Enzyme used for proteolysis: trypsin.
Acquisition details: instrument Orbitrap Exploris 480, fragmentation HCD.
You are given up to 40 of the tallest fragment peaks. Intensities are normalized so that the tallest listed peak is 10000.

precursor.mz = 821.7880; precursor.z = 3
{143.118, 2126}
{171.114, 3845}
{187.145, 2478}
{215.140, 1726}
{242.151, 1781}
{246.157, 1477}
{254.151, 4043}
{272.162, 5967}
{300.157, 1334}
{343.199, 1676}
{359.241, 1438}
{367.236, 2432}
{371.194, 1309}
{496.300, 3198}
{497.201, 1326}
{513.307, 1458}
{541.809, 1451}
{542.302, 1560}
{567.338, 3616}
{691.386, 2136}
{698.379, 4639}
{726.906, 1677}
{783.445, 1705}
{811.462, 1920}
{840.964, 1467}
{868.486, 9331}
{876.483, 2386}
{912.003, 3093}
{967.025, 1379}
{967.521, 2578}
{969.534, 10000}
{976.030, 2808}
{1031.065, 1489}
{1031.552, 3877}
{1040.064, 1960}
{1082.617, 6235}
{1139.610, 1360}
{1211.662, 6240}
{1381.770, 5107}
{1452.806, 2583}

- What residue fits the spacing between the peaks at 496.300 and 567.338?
  That is a gap of 71.038, so it matches alanine (A) (residue mass 71.037).

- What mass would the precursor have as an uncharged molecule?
  From (m/z − 1.00728) × 3 we get 2462.342 Da.

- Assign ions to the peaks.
  246.157 is y2; 359.241 is y3; 496.300 is y4; 567.338 is y5; 698.379 is y6; 811.462 is y7; 868.486 is y8; 969.534 is y9; 1082.617 is y10; 541.809 is y10 2+; 1211.662 is y11; 1381.770 is y13; 691.386 is y13 2+; 1452.806 is y14; 726.906 is y14 2+; 840.964 is y16 2+; 876.483 is y17 2+; 912.003 is y18 2+; 976.030 is y19 2+; 1040.064 is y20 2+; 171.114 is b2; 272.162 is b3; 513.307 is b5; 783.445 is b8; 1139.610 is b12; 967.025 is y19-H2O 2+; 967.521 is y19-NH3 2+; 1031.552 is y20-NH3 2+; 254.151 is b3-H2O; 367.236 is b4-H2O; 143.118 is a2; 187.145 is internal-TL-CO; 215.140 is internal-TL; 242.151 is internal-LQ; 300.157 is internal-ADL; 343.199 is internal-TLQ; 371.194 is internal-AADL

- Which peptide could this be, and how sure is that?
  VATLQQAADLAGLELTGLMAHLAR
Estimated confidence: 0.99

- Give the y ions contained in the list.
  y2, y3, y4, y5, y6, y7, y8, y9, y10, y11, y13, y14, y16, y17, y18, y19 and y20.